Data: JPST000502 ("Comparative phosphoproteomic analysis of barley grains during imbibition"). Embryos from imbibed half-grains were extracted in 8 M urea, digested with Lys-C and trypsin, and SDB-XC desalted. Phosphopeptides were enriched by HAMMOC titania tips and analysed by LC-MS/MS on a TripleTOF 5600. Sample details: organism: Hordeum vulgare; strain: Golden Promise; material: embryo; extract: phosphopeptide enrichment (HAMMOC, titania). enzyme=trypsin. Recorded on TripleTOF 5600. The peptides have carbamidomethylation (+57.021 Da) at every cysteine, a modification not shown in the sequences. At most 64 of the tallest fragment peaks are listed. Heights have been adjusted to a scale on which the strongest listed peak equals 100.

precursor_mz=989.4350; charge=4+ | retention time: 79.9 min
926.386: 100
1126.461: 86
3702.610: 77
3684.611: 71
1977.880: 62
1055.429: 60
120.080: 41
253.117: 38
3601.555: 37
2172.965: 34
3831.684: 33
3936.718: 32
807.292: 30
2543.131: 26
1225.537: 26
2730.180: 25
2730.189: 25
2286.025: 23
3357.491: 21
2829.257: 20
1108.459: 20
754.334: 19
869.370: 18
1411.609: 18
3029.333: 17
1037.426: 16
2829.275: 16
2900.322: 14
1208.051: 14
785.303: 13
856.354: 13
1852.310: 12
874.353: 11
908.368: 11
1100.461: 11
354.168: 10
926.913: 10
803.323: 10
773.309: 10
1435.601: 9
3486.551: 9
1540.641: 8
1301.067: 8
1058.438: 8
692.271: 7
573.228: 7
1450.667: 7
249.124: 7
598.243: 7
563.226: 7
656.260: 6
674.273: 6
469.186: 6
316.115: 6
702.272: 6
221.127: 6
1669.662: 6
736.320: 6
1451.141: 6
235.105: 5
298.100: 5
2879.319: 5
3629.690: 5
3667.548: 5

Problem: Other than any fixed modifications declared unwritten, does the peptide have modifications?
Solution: No modification to report.

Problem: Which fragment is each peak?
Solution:
y2	253.117
y3	354.168
y4	469.186
y5	598.243
y6	754.334
y7	869.370
y8	926.386
y9	1055.429
y10	1126.461
y11	1225.537
y13	1411.609
y14	1540.641
y15	1669.662
b4	563.226
b5	692.271
b6	807.292
b8	1100.461
b11	1435.601
b17	2172.965
b18	2286.025
b19(2+)	1208.051
b21(2+)	1301.067
b22	2730.189
b23	2829.257
b24	2900.322
b24(2+)	1450.667
b25	3029.333
b28	3357.491
b29	3486.551
b30	3601.555
b31	3702.610
y6-18	736.320
y8-18	908.368
y9-18	1037.426
y10-18	1108.459
b31-18	3684.611
b32-18	3831.684
a2	235.105
int. TF-28	221.127
int. TF	249.124
int. EEG	316.115
imm F	120.080

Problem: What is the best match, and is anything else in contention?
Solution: DFYHEDHRPTHFLEFSNIEEGEVAEGDREDTFS
Probability: 99%

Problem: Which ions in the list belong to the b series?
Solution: b4, b5, b6, b8, b11, b17, b18, b19, b21, b22, b23, b24, b25, b28, b29, b30 and b31.